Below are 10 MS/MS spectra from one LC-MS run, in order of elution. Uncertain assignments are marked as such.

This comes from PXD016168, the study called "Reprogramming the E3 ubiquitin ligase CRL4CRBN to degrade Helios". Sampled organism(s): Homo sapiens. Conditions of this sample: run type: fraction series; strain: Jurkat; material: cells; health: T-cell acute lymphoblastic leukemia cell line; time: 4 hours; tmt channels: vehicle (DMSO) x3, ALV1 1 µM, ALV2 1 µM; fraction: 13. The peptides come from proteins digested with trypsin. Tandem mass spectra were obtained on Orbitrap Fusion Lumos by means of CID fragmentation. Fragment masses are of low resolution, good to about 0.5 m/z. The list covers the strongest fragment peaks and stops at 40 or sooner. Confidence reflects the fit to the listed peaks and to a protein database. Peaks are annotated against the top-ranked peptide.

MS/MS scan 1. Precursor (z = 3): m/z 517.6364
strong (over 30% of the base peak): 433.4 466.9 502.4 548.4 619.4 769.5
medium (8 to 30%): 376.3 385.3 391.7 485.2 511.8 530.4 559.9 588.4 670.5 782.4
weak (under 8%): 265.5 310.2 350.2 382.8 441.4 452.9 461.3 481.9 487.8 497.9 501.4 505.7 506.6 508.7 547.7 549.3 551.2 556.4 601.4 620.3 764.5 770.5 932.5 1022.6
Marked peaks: 310.2 = y4²⁺, 376.3 = y1, 382.8 = y5-H2O²⁺, 385.3 = b5²⁺, 391.7 = y5²⁺, 433.4 = y2, 441.4 = y6²⁺, 466.9 = b6²⁺, 502.4 = b7²⁺, 511.8 = precursor-H2O³⁺, 530.4 = y3-H2O, 548.4 = y3, 549.3 = y3 isotope, 556.4 = b3, 559.9 = b8²⁺, 588.4 = b9²⁺ or y9-H2O²⁺, 601.4 = y4-H2O, 619.4 = y4, 620.3 = y4 isotope, 670.5 = b4, 764.5 = y5-H2O, 769.5 = b5, 770.5 = b5 isotope, 782.4 = y5, 932.5 = b6
Interpretation: [TMT6plex]-QVVNVYADGK[TMT6plex], 0.99
Observed mass: 1549.887 Da
Order not fixed by the main ion series: Q1-V3

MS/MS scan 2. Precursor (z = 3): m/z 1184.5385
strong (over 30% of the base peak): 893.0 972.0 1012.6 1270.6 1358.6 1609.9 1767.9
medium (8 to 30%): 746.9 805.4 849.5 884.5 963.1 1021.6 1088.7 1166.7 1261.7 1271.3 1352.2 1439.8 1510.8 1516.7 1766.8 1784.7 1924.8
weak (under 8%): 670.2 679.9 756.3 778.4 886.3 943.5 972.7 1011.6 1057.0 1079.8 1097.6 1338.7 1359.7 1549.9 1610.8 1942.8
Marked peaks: 679.9 = y12²⁺, 778.4 = b6, 805.4 = b15²⁺, 849.5 = b7, 884.5 = b17²⁺, 886.3 = y8, 893.0 = y17²⁺, 943.5 = y18²⁺, 963.1 = y19-H2O²⁺, 972.0 = y19²⁺, 1012.6 = b8, 1021.6 = y20²⁺, 1057.0 = y21²⁺, 1088.7 = b22-H2O²⁺, 1097.6 = b22²⁺, 1261.7 = y11 or y26-H2O²⁺, 1270.6 = y26²⁺, 1338.7 = b12, 1352.2 = y27²⁺, 1358.6 = y12, 1359.7 = y12 isotope, 1439.8 = b13, 1510.8 = b14, 1516.7 = y14, 1549.9 = b30-H2O²⁺, 1609.9 = b15, 1610.8 = b15 isotope, 1766.8 = y17-H2O, 1767.9 = b17, 1784.7 = y17, 1924.8 = y19-H2O, 1942.8 = y19
Interpretation: [TMT6plex]-SSSDTAAYPAGTTAVGTPGNGTPC[Carbamidomethyl]SQDTSFSSSR, 0.90
Observed mass: 3550.594 Da
Order not fixed by the main ion series: S1-A6, P9-T12, P18-N20, G21-T22, P23-Q26, D27-R34

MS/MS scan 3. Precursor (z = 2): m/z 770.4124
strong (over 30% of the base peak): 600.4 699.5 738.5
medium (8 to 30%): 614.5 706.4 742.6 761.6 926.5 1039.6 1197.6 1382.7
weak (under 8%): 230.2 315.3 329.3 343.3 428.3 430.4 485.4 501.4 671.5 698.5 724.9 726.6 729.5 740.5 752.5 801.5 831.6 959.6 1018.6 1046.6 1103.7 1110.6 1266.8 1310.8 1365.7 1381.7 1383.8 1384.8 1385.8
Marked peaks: 315.3 = a1, 343.3 = b1, 430.4 = b2, 501.4 = b3, 614.5 = b4, 671.5 = b5, 761.6 = precursor-H2O²⁺, 831.6 = b6, 926.5 = y8, 959.6 = b7, 1018.6 = a8, 1039.6 = y9, 1046.6 = b8, 1103.7 = b9, 1110.6 = y10, 1197.6 = y11, 1266.8 = b10, 1365.7 = b11
Interpretation: [TMT6plex]-LSALGC[Carbamidomethyl]QSGYVR, 0.99
Observed mass: 1538.810 Da
Order not fixed by the main ion series: none

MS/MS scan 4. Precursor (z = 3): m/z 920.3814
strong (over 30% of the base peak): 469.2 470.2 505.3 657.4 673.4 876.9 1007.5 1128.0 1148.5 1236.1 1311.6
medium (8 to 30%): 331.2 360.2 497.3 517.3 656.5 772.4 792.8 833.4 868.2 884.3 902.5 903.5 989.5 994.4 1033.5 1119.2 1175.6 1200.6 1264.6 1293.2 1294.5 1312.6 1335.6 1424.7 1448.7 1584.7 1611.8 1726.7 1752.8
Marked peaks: 360.2 = y4, 497.3 = y5, 505.3 = b2, 517.3 = y9²⁺, 656.5 = y11²⁺, 657.4 = y6, 673.4 = b4, 772.4 = y7, 792.8 = y13²⁺, 833.4 = b5, 876.9 = y15²⁺, 902.5 = b6-H2O or y8-NH3, 989.5 = b7-H2O, 994.4 = b15²⁺, 1007.5 = b7, 1033.5 = y9, 1119.2 = y20-H2O²⁺, 1128.0 = y20²⁺, 1148.5 = y10, 1175.6 = b9, 1200.6 = b18²⁺, 1236.1 = b19²⁺, 1264.6 = b20²⁺, 1293.2 = b21²⁺, 1311.6 = y11, 1312.6 = y11 isotope, 1335.6 = b10, 1424.7 = y12, 1448.7 = b11, 1584.7 = y13, 1611.8 = b12, 1726.7 = b13, 1752.8 = y15
Interpretation: [TMT6plex]-C[Carbamidomethyl]DPAC[Carbamidomethyl]SSPAC[Carbamidomethyl]LYDNFDC[Carbamidomethyl]HAGGR, 0.99
Observed mass: 2758.122 Da
Order not fixed by the main ion series: C1-D2, P3-A4, P8-A9, N14-F15

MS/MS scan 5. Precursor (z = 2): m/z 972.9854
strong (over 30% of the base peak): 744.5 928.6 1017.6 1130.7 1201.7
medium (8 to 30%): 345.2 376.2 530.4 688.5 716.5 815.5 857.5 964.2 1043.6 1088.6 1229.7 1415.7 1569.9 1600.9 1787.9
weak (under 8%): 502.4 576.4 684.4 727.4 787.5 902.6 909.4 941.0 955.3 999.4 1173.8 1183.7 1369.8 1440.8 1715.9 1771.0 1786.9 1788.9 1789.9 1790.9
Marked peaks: 345.2 = b1, 376.2 = y4, 502.4 = a3, 530.4 = b3, 576.4 = y6, 688.5 = a4, 716.5 = b4, 727.4 = y8-NH3, 744.5 = y8, 787.5 = a5, 815.5 = b5, 857.5 = y9, 902.6 = b6, 928.6 = y10, 964.2 = precursor-H2O²⁺, 999.4 = b7-H2O, 1017.6 = b7, 1043.6 = y11, 1088.6 = b8, 1130.7 = y12, 1173.8 = a9, 1183.7 = b9-H2O, 1201.7 = b9, 1229.7 = y13, 1369.8 = b11, 1415.7 = y14, 1440.8 = b12, 1569.9 = b13, 1600.9 = y16, 1771.0 = b16
Interpretation: [TMT6plex]-DGQWVSDALPAAEGGSR, 0.99
Observed mass: 1943.956 Da
Order not fixed by the main ion series: G2-Q3, P10-A11, G14-S16

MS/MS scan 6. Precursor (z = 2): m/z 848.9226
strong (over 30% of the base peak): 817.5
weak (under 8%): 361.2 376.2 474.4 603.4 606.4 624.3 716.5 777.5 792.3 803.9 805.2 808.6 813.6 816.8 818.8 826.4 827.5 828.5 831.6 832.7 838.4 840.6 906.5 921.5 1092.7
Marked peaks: no assignments
Interpretation: [TMT6plex]-AGGGC[Carbamidomethyl]VM[Oxidation]TIGEMLR, 0.50; alternatively [TMT6plex]-AGGGC[Carbamidomethyl]VMTIGEM[Oxidation]LR, 0.10
Localization is not certain.
Observed mass: 1695.831 Da

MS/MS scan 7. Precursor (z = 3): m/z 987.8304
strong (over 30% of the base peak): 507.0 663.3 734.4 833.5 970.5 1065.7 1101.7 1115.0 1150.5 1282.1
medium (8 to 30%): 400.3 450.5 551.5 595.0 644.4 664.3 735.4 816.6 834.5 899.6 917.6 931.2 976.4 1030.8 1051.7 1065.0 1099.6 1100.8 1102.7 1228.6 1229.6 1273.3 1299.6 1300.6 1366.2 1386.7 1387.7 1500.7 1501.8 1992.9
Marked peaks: 400.3 = b2, 551.5 = b9²⁺, 595.0 = b10²⁺, 644.4 = b4, 663.3 = y6, 734.4 = y7, 735.4 = y7 isotope, 816.6 = b6, 833.5 = y8, 834.5 = y8 isotope, 899.6 = b7-H2O, 917.6 = b7, 931.2 = y18²⁺, 970.5 = y9, 1030.8 = b8, 1099.6 = y10, 1101.7 = b9, 1102.7 = b9 isotope, 1115.0 = b20²⁺, 1150.5 = b21²⁺, 1228.6 = y11, 1229.6 = y11 isotope, 1282.1 = y25²⁺, 1299.6 = y12, 1300.6 = y12 isotope, 1386.7 = y13, 1500.7 = y14, 1501.8 = y14 isotope
Interpretation: [TMT6plex]-GIPFTATLASSSVNSAEEHVASTNEGR, 0.99
Observed mass: 2960.469 Da
Order not fixed by the main ion series: G1-I2, P3-F4, T5-A6, S11-V13, S22-R27

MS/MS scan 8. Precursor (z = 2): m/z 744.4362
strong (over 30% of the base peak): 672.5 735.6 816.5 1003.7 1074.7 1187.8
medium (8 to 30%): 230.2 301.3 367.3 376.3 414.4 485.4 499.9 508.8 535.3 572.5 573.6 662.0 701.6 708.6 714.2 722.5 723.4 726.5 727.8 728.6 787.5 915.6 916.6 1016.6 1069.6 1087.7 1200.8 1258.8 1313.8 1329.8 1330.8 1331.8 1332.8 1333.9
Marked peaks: 301.3 = b1, 414.4 = b2, 485.4 = b3, 572.5 = b4, 672.5 = y6, 701.6 = b5, 735.6 = precursor-H2O²⁺, 787.5 = y7, 816.5 = b6, 915.6 = b7, 916.6 = y8, 1003.7 = y9, 1016.6 = b8, 1069.6 = b9-H2O, 1074.7 = y10, 1087.7 = b9, 1187.8 = y11, 1200.8 = b10, 1313.8 = b11
Interpretation: [TMT6plex]-ALASEDVTALLR, 0.99
Observed mass: 1486.858 Da
Order not fixed by the main ion series: none

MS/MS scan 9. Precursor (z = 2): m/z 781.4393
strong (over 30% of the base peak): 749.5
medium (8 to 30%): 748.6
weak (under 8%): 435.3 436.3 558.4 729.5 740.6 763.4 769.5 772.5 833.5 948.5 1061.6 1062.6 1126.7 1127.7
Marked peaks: 729.5 = b5, 772.5 = precursor-H2O²⁺
Interpretation: [TMT6plex]-SALLDFYM[Oxidation]K[TMT6plex], 0.90
Observed mass: 1560.864 Da
Order not fixed by the main ion series: S1-D5, F6-K9

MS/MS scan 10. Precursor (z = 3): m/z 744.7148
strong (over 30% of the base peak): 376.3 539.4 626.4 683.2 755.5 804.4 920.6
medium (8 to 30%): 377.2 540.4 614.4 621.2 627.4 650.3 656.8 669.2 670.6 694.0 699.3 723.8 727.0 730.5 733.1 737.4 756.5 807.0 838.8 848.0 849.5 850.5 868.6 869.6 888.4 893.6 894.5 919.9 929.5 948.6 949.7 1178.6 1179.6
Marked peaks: 376.3 = y1, 377.2 = y1 isotope, 539.4 = y2, 540.4 = y2 isotope, 626.4 = y3, 627.4 = y3 isotope, 683.2 = b10²⁺, 730.5 = b11-H2O²⁺, 737.4 = y4-H2O, 755.5 = y4, 756.5 = y4 isotope, 804.4 = b12²⁺, 849.5 = b6 or y12²⁺, 868.6 = y5, 919.9 = b14-H2O²⁺, 948.6 = b7, 949.7 = y14-H2O²⁺, 1178.6 = b9
Interpretation: [TMT6plex]-SAM[Oxidation]QSVVDDWIESYK[TMT6plex], 0.99
Observed mass: 2231.123 Da
Order not fixed by the main ion series: S1-V7